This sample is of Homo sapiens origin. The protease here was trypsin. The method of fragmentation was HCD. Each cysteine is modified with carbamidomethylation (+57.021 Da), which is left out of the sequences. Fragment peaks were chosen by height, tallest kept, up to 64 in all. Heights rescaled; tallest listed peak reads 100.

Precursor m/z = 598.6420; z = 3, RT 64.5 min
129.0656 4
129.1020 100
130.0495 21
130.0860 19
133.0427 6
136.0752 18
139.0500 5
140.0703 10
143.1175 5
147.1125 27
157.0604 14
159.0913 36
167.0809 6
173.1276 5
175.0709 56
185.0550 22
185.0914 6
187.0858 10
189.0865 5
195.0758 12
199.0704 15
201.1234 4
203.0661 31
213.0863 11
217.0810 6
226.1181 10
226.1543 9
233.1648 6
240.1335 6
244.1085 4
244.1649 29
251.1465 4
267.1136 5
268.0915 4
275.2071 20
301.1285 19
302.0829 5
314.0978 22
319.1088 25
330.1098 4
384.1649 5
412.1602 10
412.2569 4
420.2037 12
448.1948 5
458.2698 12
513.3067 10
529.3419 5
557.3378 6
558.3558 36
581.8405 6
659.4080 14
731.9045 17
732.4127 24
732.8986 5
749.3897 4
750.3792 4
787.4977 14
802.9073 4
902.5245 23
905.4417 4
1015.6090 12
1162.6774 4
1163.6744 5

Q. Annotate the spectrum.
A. {"y1 +K": 147.1125, "y2 +K": 275.2071, "y5 +PSV": 558.3558, "y6 +T": 659.4080, "y7 +K": 787.4977, "y8 +D": 902.5245, "y9 +I": 1015.6090, "y10 +F": 1162.6774, "y10++": 581.8405, "y13++ +GGW": 731.9045, "b2 +DS": 203.0661, "y1-H2O": 129.1020, "y1-NH3": 130.0860, "b2-H2O": 185.0550, "b3-H2O": 314.0978, "a2": 175.0709, "int(PS-H2O)": 167.0809, "int(PS)": 185.0914, "int(SE-CO)": 189.0865, "int(SE-H2O)": 199.0704, "int(SE)": 217.0810, "int(GW)": 244.1085, "int(GGW)": 301.1285, "int(GGWF)": 448.1948, "W immonium": 159.0913, "y13++ iso1": 732.4127, "y10 iso1": 1163.6744}

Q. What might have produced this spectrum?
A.
1) DSEGGWFIDKTPSVKK: 0.99

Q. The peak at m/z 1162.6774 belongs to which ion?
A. That peak, m/z 1162.6774, is y10: the last 10 residues (FIDKTPSVKK), charge 1+.

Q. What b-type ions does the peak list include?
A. b2.

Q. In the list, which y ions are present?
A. y1, y2, y5, y6, y7, y8, y9, y10 and y13.